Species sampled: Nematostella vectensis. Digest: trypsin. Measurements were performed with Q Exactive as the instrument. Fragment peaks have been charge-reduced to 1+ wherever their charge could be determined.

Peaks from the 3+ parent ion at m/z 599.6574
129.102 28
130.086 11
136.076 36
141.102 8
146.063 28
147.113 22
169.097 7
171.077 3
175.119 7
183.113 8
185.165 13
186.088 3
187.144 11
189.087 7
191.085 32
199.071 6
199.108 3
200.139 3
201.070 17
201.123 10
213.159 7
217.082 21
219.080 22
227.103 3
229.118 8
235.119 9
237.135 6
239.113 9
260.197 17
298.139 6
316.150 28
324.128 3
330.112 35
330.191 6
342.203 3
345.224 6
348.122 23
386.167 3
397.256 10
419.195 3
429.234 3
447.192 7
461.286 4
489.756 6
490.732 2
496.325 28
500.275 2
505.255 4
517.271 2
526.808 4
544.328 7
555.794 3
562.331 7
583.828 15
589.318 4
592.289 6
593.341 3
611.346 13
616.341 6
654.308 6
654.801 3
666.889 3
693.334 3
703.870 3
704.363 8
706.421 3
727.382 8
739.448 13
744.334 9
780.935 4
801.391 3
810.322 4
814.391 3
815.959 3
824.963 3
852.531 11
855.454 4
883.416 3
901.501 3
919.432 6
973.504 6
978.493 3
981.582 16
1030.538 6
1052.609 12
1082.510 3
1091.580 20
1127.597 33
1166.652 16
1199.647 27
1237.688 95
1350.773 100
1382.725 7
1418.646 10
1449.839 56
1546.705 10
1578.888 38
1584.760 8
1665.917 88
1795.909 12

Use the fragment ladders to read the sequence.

Neutral precursor mass: 1795.950 Da, from m/z 599.6574 at charge 3+.

In the y series, reading runs from the C-terminus and begins at water plus a proton (19.018):
y1 147.113: +128.095 = K
y2 260.197: +113.084 = L/I
y3 397.256: +137.059 = H
y4 496.325: +99.069 = V
y5 611.346: +115.021 = D
y6 739.448: +128.102 = K
y7 852.531: +113.083 = L/I
y9 1052.609: +200.078 = perhaps A + E (order unknown)
y10 1166.652: +114.043 = N
y11 1237.688: +71.036 = A
y12 1350.773: +113.085 = L/I
y13 1449.839: +99.066 = V
y14 1578.888: +129.049 = E
y15 1665.917: +87.029 = S
Last y ion to MH+: 131.04 = M

From a start of one proton (1.007), the b ions read from the N-terminal end:
b2 219.080: +218.073 = perhaps A + M(+15.99), or M + S (order unknown)
b3 348.122: +129.042 = E
b4 447.192: +99.070 = V

The steps fix MSEVLAN<200.078>LKDVHLK, where a mass stands for residues that they leave open. L = Leu or Ile.

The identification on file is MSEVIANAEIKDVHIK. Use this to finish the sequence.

200.078 Da is AE, whose residues add up to 200.080.
The whole peptide comes to 1795.950 Da, against 1795.950 measured.

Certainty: very strong, 99%
Fragment assignments: 147.113 y1, 260.197 y2, 397.256 y3, 496.325 y4, 611.346 y5, 739.448 y6, 852.531 y7, 1052.609 y9, 526.808 y9^2, 1166.652 y10, 583.828 y10^2, 1237.688 y11, 1350.773 y12, 1449.839 y13, 1578.888 y14, 1665.917 y15, 219.080 b2, 348.122 b3, 447.192 b4, 129.102 y1-H2O, 130.086 y1-NH3, 593.341 y5-H2O, 666.889 y12-H2O^2, 780.935 y14-H2O^2, 201.070 b2-H2O, 330.112 b3-H2O, 191.085 a2, 419.195 a4, 185.165 internal-VI-CO, 186.088 internal-AN, 189.087 internal-SE-CO, 199.071 internal-SE-H2O, 201.123 internal-EV-CO, 213.159 internal-VI, 217.082 internal-SE, 229.118 internal-EV, 237.135 internal-VH, 298.139 internal-SEV-H2O, 316.150 internal-SEV, 342.203 internal-EVI, 386.167 internal-ANAE, 429.234 internal-SEVI